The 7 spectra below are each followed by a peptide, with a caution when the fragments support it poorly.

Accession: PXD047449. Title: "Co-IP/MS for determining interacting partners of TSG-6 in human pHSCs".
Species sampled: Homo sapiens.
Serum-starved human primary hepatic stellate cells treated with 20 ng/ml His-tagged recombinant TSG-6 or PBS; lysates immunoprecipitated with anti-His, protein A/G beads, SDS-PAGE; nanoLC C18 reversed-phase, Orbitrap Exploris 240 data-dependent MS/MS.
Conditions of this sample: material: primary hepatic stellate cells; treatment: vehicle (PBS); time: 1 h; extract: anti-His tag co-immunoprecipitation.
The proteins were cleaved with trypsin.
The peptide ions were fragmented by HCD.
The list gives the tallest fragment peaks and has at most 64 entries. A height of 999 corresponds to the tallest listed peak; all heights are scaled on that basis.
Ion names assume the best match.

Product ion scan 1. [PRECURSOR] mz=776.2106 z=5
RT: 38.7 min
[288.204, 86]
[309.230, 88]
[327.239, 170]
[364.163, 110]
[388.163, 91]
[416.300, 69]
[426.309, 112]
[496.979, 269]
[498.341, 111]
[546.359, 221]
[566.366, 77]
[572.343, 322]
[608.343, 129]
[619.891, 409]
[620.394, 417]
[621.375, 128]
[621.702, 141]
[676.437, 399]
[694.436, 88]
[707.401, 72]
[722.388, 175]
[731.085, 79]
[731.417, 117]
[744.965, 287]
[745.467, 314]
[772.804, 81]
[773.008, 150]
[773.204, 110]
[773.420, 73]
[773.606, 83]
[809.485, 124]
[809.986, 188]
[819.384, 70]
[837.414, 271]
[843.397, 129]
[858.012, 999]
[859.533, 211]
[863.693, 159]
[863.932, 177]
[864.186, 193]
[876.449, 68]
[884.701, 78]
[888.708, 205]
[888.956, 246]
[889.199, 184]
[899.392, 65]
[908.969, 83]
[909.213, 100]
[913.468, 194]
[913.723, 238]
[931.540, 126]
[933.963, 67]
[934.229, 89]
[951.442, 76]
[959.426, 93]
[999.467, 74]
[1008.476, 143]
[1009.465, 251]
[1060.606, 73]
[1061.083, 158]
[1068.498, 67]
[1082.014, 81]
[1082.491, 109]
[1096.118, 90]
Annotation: y2 (288.20); y4 (498.34); y10^2 (546.36); y11^2 (619.89); y12^2 (676.44); y13^2 (744.97); y13^3 (496.98); y14^2 (809.49); y15^2 (858.01); y15^3 (572.34); y16^2 (931.54); y16^3 (621.38); y19^2 (1060.61); y19^3 (707.40); y20^2 (1096.12); y20^3 (731.09); y6-17 (694.44); b9-17 (899.39); internal PEH (364.16); y11^2+i (620.39); y20^3+i (731.42); y13^2+i (745.47); y14^2+i (809.99)
What it could be: {"VVVC[Propionamide]DNGTGFVKC[Propionamide]GYAGSNFPEHIFPALVGRPIIR as its M+2 isotope": "65%", "VVVC[Propionamide]DN[Deamidated]GTGFVKC[Propionamide]GYAGSNFPEHIFPALVGRPIIR as its M+1 isotope": "25%"}
Deamidation and a 13C precursor both add about 1 Da.
Protein match: Actin-related protein 2 (ACTR2, P61160); Protein positions: 8-42

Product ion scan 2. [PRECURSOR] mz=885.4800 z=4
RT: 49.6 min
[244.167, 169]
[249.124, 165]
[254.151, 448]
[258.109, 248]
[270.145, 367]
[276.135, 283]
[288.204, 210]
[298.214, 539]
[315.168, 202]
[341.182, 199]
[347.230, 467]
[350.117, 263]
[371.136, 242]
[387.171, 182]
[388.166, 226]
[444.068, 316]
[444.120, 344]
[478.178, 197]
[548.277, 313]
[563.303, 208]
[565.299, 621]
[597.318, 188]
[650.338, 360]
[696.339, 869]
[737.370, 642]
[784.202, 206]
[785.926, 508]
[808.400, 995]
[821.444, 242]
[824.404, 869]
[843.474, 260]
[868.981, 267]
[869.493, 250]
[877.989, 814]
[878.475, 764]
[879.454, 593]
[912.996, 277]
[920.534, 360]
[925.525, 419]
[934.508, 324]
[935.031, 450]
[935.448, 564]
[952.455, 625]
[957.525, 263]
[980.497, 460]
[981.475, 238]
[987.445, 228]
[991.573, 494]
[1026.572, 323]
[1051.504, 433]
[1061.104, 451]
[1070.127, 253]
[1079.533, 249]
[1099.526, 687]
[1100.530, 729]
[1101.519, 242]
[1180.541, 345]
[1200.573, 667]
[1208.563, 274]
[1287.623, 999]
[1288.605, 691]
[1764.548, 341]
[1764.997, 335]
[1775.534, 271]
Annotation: y3 (347.23); y4 (565.30); y5 (696.34); y6 (824.40); y7 (952.46); y8 (1099.53); y9 (1200.57); y10 (1287.62); b3 (298.21); b16^2 (877.99); b19^2 (1026.57); y4-17 (548.28); b16-18^2 (868.98); b17-18^2 (925.53); b20-18^2 (1061.10); internal IGGS (315.17); internal QQM (388.17); internal QMW[Dioxidation] (478.18); y8+i (1100.53)
What it could be: {"IIAPPERKYSVWIGGSILASLSTFQQMW[Dioxidation]ISK": "40%"}

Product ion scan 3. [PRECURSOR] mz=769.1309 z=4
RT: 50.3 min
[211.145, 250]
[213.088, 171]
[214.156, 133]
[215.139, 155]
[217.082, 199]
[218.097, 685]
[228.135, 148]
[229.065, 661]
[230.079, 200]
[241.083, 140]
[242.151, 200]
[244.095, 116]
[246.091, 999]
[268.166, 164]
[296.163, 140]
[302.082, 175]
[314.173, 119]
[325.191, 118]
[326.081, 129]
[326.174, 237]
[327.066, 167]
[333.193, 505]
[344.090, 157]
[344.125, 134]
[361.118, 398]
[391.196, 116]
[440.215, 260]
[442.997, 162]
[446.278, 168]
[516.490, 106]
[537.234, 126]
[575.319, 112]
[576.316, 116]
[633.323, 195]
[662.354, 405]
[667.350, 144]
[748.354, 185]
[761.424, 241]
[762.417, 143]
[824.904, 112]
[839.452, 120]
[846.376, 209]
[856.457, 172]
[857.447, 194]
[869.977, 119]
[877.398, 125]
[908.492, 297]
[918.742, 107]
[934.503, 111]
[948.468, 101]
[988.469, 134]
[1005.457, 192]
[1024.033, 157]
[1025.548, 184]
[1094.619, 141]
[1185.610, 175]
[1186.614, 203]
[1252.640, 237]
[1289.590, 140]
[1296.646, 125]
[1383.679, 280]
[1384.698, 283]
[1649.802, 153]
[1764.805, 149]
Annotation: y2 (333.19); y3 (446.28); y4 (575.32); y5 (662.35); y6 (761.42); y7 (908.49); y10 (1296.65); y11 (1383.68); y13^2 (824.90); y17^2 (1024.03); b2 (246.09); b3 (361.12); b2-17 (229.07); b3-17 (344.09); a2 (218.10); internal PL (211.15); internal DP (213.09); internal TL (215.14); internal SE (217.08); internal LN (228.14); internal ND (230.08); internal PLN (325.19); internal DPL (326.17); internal DPLN (440.22)
What it could be: {"NMDPLNDNIATLLHQSSDK[Carboxymethyl]FVSELWK": "35%"}

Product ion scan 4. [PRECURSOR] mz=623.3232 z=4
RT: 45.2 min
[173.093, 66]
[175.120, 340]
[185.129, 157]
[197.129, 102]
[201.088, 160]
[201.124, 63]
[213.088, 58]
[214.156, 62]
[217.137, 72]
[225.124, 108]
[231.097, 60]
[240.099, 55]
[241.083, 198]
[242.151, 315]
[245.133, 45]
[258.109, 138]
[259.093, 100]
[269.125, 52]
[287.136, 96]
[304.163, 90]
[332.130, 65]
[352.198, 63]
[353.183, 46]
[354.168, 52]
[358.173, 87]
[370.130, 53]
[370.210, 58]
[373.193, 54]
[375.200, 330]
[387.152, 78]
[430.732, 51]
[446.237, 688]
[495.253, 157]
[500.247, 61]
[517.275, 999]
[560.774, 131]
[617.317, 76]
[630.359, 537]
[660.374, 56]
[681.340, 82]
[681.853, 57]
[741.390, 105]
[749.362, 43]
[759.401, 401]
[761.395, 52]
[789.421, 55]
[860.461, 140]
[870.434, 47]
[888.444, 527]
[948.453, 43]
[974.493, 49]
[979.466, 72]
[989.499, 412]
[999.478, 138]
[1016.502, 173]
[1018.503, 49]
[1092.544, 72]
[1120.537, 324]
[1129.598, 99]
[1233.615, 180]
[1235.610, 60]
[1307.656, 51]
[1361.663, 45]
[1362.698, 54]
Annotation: y1 (175.12); y2 (304.16); y3 (375.20); y4 (446.24); y5 (517.28); y6 (630.36); y7 (759.40); y8 (888.44); y9 (1016.50); b5 (660.37); b6 (789.42); b7 (860.46); b7^2 (430.73); b8 (989.50); b8^2 (495.25); b9 (1120.54); b9^2 (560.77); b10 (1233.62); b10^2 (617.32); b11^2 (681.34); y2-17 (287.14); y3-17 (358.17); y5-17 (500.25); y7-18 (741.39); y8-18 (870.43); y9-17 (999.48); a9 (1092.54); internal EA-28 (173.09); internal LA (185.13); internal EA (201.09); internal IQ-28 (214.16); internal MI-28 (217.14); internal EE-28 (231.10); internal QE-18 (240.10); internal EE-18 (241.08); internal IQ (242.15); internal MI (245.13); internal QE (258.11); internal EE (259.09); internal MEA (332.13); internal QLQ (370.21); internal MIQ (373.19); internal QEE (387.15)
What it could be: {"KLK[Lactyl]SMEAEMIQLQEELAAAER": "55%", "K[Lactyl]LKSMEAEMIQLQEELAAAER": "15%"}
The fragments leave the site open.

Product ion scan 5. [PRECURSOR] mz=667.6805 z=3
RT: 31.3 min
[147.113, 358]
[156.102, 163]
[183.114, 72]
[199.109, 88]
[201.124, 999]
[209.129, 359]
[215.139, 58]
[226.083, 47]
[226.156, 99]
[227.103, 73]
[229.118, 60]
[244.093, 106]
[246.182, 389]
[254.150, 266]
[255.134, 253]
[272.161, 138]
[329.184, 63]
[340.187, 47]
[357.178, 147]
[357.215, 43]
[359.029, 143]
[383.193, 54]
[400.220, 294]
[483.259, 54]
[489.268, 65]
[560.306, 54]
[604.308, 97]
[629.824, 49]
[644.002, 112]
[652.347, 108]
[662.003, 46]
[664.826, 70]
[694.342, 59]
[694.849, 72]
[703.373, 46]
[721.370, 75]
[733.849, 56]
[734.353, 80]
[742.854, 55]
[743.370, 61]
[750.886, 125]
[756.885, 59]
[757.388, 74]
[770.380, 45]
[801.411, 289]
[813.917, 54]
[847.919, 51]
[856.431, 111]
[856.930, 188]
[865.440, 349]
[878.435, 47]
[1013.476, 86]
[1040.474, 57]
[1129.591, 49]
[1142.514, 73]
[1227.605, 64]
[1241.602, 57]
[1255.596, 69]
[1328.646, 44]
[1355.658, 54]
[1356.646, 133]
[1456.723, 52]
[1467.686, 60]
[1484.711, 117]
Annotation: y1 (147.11); y2 (246.18); y4 (489.27); y5 (560.31); y11^2 (629.82); y12^2 (694.34); y13^2 (750.89); y14^2 (801.41); y15^2 (865.44); y16^3 (644.00); b2 (272.16); b3 (400.22); b11 (1328.65); b11^2 (664.83); b12^2 (721.37); b13^2 (756.89); b14^2 (813.92); b15^2 (878.44); y3-18 (357.22); y15-18^2 (856.43); y15-17^2 (856.93); b2-18 (254.15); b2-17 (255.13); b3-17 (383.19); b4-18 (483.26); precursor-17^3 (662.00); internal EV-28 (201.12); internal TL (215.14); internal EN-18 (226.08); internal EV (229.12); internal EN (244.09); internal K[Lactyl]Q (329.18); internal LEN (357.18); y12^2+i (694.85); b13^2+i (757.39)
What it could be: {"AK[Lactyl]QTLENERGELANEVK": "70%"}

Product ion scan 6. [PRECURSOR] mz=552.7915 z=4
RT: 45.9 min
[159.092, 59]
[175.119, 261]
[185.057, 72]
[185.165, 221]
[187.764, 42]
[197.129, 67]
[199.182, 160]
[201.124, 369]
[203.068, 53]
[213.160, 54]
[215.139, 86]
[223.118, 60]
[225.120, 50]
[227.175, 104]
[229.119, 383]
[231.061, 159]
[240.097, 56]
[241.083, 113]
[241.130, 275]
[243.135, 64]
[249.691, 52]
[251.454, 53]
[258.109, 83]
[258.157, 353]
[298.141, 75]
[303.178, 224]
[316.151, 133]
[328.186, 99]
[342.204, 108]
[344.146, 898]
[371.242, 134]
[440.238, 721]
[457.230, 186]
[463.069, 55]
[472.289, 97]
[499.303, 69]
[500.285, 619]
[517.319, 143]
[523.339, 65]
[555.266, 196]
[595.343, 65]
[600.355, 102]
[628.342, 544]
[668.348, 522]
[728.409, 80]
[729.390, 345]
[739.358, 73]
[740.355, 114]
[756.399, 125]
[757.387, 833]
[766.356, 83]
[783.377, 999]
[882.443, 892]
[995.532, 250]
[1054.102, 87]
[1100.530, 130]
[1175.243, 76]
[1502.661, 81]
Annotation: y1 (175.12); y2 (303.18); y3 (440.24); y4 (555.27); y5 (668.35); y6 (783.38); y7 (882.44); y8 (995.53); b2 (258.16); b3 (371.24); b4 (500.29); b5 (628.34); b6 (757.39); b9 (1100.53); y6-17 (766.36); b2-17 (241.13); b6-17 (740.36); a4 (472.29); a6 (729.39); internal LV-28 (185.17); internal LL-28 (199.18); internal LD-28 (201.12); internal DD-28 (203.07); internal LV (213.16); internal LQ[Deamidated]-28 (215.14); internal LL (227.18); internal LD (229.12); internal DD (231.06); internal LQ[Deamidated] (243.14); internal Q[Deamidated]Q (258.11); internal LVD (328.19); internal DLL (342.20); internal LDD (344.15); internal LDDL (457.23)
What it could be: {"TRLQ[Deamidated]QELDDLLVDLDHQR": "80%", "TRLQQ[Deamidated]ELDDLLVDLDHQR": "15%"}
The fragments leave the site open.
Protein match: Myosin-9 (MYH9, P35579); Protein positions: 1416-1433

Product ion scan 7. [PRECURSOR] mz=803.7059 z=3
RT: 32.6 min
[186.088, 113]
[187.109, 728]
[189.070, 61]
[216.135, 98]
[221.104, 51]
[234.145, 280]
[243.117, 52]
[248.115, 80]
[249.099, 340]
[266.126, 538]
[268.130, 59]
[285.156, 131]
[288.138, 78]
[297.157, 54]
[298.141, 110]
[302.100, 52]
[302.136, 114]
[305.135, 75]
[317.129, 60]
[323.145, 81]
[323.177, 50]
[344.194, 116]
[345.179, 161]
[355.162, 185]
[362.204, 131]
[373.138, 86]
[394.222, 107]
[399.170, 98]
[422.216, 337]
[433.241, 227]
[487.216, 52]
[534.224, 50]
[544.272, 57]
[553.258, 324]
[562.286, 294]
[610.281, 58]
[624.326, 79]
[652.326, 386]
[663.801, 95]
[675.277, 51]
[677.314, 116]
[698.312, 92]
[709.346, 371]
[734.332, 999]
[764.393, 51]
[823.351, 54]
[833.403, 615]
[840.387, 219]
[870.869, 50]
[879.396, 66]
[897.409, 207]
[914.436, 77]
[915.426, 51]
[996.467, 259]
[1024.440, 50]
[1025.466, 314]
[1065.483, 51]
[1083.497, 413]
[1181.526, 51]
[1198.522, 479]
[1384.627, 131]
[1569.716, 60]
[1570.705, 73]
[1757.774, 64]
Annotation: y2 (234.15); y3 (362.20); y4 (433.24); y5 (562.29); y6 (677.31); y7 (734.33); y8 (833.40); y9 (996.47); y10 (1083.50); y11 (1198.52); y12 (1384.63); y14 (1569.72); y16 (1757.77); y16^2 (879.40); b2 (266.13); b3 (323.15); b4 (422.22); b5 (553.26); b6 (652.33); b7 (709.35); b8 (840.39); b9 (897.41); b10 (1025.47); b12^2 (663.80); b19^2 (1024.44); y2-18 (216.14); y3-18 (344.19); y3-17 (345.18); y5-18 (544.27); y10-18 (1065.48); y16-17^2 (870.87); b2-18 (248.12); b2-17 (249.10); b3-18 (305.14); b5-18^2 (268.13); b13-18^2 (698.31); a4 (394.22); a6 (624.33); internal QG (186.09); internal GM (189.07); internal QGV (285.16); internal GVM (288.14); internal GDE (302.10); internal K[Carboxymethyl]D (302.14); internal MGQ (317.13); internal GDEA (373.14); internal GQK[Carboxymethyl]D (487.22); y14+i (1570.71)
What it could be: {"HQGVMVGMGQK[Carboxymethyl]DSYVGDEAQSK": "75%"}